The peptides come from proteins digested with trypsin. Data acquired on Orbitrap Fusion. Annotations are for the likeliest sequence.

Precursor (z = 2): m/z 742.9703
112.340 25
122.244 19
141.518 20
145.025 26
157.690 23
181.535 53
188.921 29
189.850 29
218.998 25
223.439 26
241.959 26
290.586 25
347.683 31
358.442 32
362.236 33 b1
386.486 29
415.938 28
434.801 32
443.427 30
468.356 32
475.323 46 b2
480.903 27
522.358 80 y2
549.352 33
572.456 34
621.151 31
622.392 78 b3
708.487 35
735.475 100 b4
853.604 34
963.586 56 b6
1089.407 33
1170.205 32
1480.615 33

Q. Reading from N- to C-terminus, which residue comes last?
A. K = lysine.

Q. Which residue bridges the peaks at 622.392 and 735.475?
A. Measured gap 113.083 versus residue mass 113.084: a match to leucine or isoleucine (L/I).

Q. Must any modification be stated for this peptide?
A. Yes, the peptide bears a TMTpro tag on the N-terminus and a TMTpro tag on K8.

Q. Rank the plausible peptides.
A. [TMTpro]-GLFIIDAK[TMTpro]
Match confidence: 99%

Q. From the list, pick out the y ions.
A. y2.